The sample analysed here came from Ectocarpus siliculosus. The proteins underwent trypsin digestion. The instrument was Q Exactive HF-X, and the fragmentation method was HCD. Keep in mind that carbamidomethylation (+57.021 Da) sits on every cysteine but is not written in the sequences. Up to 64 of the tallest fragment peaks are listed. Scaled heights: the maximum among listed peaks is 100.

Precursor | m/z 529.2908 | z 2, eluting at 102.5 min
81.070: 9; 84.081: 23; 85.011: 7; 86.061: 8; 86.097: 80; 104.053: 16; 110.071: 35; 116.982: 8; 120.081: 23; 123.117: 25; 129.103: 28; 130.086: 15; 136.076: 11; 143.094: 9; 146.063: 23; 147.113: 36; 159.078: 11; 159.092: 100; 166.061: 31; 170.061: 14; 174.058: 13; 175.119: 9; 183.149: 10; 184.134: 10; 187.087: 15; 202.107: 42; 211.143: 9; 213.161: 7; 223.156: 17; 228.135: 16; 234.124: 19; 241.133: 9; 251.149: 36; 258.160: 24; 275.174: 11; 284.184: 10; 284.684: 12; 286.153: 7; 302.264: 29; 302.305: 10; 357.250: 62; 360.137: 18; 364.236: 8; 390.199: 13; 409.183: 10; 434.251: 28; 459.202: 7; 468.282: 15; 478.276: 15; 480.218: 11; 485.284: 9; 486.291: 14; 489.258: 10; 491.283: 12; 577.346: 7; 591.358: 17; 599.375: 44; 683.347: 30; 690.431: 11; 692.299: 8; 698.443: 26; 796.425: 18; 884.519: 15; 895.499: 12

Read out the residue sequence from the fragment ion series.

In neutral form, the 2+ precursor at m/z 529.2908 has a mass of 1056.567 Da.

The y ions, taken from the C-terminus, build up from water plus a proton (19.018):
y1 147.113: +128.095 = K
y3 357.250: +210.137 = a gap, perhaps L/I + P
y4 486.291: +129.041 = E
y5 599.375: +113.084 = L/I
y6 698.443: +99.068 = V
y7 884.519: +186.076 = W
From: last y ion; to: whole peptide (MH+); difference: 173.06 = M with the terminal +42.01

In the b series, reading runs from the N-terminus and begins at a proton (1.007):
b1 174.058: +173.051 = M with the terminal +42.01
b2 360.137: +186.079 = W
b3 459.202: +99.065 = V

Sequence with mass gaps: [+42.0106]-MWVLE<gap 210.137>K. Read L as L or I.

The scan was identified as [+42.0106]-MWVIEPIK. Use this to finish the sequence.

- PI: calculated 210.137, observed 210.137
Peptide mass: 1056.568 Da (calculated).

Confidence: 0.99
Fragment annotation: 147.113 [y1]; 357.250 [y3]; 486.291 [y4]; 599.375 [y5]; 698.443 [y6]; 884.519 [y7]; 174.058 [b1]; 360.137 [b2]; 459.202 [b3]; 129.103 [y1-H2O]; 130.086 [y1-NH3]; 468.282 [y4-H2O]; 434.251 [y7-NH3^2]; 146.063 [a1]; 183.149 [internal-PI-CO]; 211.143 [internal-PI]; 213.161 [internal-VI]; 258.160 [internal-WV-CO]; 286.153 [internal-WV]; 84.081 [imm(K-NH3)]; 86.097 [imm(L/I)]; 104.053 [imm(M)]; 159.092 [imm(W)]